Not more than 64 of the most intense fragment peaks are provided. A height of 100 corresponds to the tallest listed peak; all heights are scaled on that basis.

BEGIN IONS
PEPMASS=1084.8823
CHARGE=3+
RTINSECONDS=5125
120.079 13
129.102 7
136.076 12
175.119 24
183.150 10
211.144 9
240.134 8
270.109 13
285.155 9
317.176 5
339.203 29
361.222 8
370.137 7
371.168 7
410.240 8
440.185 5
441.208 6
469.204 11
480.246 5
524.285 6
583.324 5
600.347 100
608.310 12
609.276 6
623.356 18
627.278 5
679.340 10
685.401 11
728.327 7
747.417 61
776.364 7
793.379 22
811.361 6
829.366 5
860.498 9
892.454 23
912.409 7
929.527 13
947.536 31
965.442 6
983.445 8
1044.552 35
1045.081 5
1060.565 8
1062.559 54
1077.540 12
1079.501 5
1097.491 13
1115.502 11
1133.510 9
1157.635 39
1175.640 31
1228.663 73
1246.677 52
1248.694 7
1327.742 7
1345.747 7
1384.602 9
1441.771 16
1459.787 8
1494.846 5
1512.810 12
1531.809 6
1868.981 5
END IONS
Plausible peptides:
#1 S[Dehydrated]ADGGVSATTTANPGDPLQANVAIDSLFPAASVR (prob. 35%)
#2 SAD[Dehydrated]GGVSATTTANPGDPLQANVAIDSLFPAASVR (prob. 30%)
#3 SADGGVS[Dehydrated]ATTTANPGDPLQANVAIDSLFPAASVR (prob. 10%)
#4 SADGGVSAT[Dehydrated]TTANPGDPLQANVAIDSLFPAASVR (prob. 5%)
Observed mass: 3251.625 Da
Identified fragments (best match):
m/z 175.12: y1 +R
m/z 361.22: y3 +SV
m/z 600.35: y6 +PAA
m/z 747.42: y7 +F
m/z 860.50: y8 +L
m/z 947.54: y9 +S
m/z 1062.56: y10 +D
m/z 1175.64: y11 +I
m/z 1246.68: y12 +A
m/z 1345.75: y13 +V
m/z 1459.79: y14 +N
m/z 370.14: b5
m/z 469.20: b6 +V
m/z 627.28: b8 +SA
m/z 728.33: b9 +T
m/z 829.37: b10 +T
m/z 1115.50: b13 +TAN
m/z 1384.60: b16 +PGD
m/z 583.32: y6-17
m/z 929.53: y9-18
m/z 1044.55: y10-18
m/z 1157.64: y11-18
m/z 1228.66: y12-18
m/z 1327.74: y13-18
m/z 1441.77: y14-18
m/z 1512.81: y15-18
m/z 1060.57: y21-18(2+)
m/z 811.36: b10-18
m/z 912.41: b11-18
m/z 983.45: b12-18
m/z 1097.49: b13-18
m/z 441.21: a6
m/z 183.15: PL-28 internal
m/z 211.14: PL internal
m/z 240.13: PAA internal
m/z 270.11: PGD internal
m/z 285.16: ANV internal
m/z 339.20: PLQ internal
m/z 410.24: PLQA internal
m/z 480.25: PGDPL internal
m/z 524.29: PLQAN internal
m/z 623.36: PLQANV internal
m/z 120.08: immonium F

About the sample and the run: The sample under study is from Candidatus Methylomirabilis lanthanidiphila. Conditions of this sample: material: enriched S-layer patches from bioreactor enrichment culture; medium: nitrite mineral medium with methane; extract: S-layer enrichment (SDS boiling, ultracentrifugation). Protease for the digest: trypsin. Spectrometer: Q Exactive.